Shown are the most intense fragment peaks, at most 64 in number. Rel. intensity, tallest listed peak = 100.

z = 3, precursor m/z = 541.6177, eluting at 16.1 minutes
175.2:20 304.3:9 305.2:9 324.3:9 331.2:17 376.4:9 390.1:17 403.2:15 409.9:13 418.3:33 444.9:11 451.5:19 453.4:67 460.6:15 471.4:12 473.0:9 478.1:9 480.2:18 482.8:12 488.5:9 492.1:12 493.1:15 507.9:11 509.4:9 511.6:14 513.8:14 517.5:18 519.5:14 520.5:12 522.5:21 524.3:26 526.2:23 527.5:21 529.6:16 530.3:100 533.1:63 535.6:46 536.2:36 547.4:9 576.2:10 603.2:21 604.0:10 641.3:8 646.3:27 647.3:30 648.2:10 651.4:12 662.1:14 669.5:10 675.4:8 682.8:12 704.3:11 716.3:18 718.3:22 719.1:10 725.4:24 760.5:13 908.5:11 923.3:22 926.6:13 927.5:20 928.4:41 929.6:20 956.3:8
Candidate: (tmtpro)-ISAAGNSGNESGVR, very strong, 99%
Modifications: a TMTpro tag on the N-terminus
Monoisotopic mass: 1621.8345 Da
Explained intensity: 28%
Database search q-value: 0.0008
Protein: Interferon-induced helicase C domain-containing protein 1 (Ifih1, Q8R5F7)
Order not fixed by the main ion series: I1-A3, A4-G5, G8-N9, E10-S11
Peak assignments:
- y1, 175.2
- y3, 331.2
- y8++, 403.2
- y4 or b1, 418.3
- b7++, 453.4
- y11++, 524.3
- precursor-H2O+++, 535.6
- y5, 547.4
- b3, 576.2
- y13++ or b10++, 603.2
- b4 or b11++, 647.3
- b12++, 675.4
- b5, 704.3
- y7, 718.3

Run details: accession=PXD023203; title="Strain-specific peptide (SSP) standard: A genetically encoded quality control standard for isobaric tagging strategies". Source organism: Mus musculus. Mouse liver proteins digested with trypsin, peptides labelled with TMTpro 16-plex, pooled 1:1 across channels, C18 SPE; Orbitrap Eclipse LC-MS with hrMS2, SPS-MS3 or RTS-MS3 acquisition, with or without FAIMS. Experimental condition: material: liver; mixed channels: liver from 8 mouse strains (129S1/SvImJ, A/J, C57BL/6J, CAST/EiJ, NOD/ShiLtJ, NZO/HlLtJ, PWK/PhJ, WSB/EiJ). The digest was prepared with trypsin. Which instrument and fragmentation? Orbitrap Eclipse and CID. Expect fragment mass errors of up to 0.5 m/z.